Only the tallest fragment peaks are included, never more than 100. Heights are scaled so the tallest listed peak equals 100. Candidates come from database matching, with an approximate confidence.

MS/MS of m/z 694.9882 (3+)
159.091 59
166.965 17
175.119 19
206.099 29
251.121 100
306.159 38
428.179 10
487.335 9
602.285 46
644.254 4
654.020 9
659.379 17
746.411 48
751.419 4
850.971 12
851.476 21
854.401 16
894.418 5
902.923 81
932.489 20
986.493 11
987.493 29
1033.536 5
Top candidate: MFPSNETDQTWSGDLAKR
Conf.: highly likely, 90%
Formula: C89H135N25O31S
Matched intensity: 71%
Cleavages seen: 8 of 17
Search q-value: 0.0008
Stretches of unproven order: M1-F2, S4-Q9, G13-D14, L15-K17
Explained peaks: y1 175.119 | y4 487.335 | y6 659.379 | y7 746.411 | y8 932.489 | y9 1033.536 | y15²⁺ 854.401 | y16²⁺ 902.923 | y16³⁺ 602.285 | y16-NH3²⁺ 894.418 | a2 251.121 | internal-PSNE 428.179 | Imm-W 159.091

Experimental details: This sample is of Pseudomonas putida KT2440 origin. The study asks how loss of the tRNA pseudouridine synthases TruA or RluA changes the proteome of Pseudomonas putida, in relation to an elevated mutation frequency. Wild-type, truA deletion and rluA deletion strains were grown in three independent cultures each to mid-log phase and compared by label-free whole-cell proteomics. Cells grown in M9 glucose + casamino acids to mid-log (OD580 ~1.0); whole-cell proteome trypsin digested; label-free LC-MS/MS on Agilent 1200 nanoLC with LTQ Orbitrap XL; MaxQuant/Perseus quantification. Experimental condition: strain: PaW85 (KT2440 isogenic); material: whole cells; genotype: wild type; medium: M9 glucose + casamino acids; time: mid-log phase. The proteins were cleaved with trypsin. Acquisition was done on LTQ Orbitrap XL.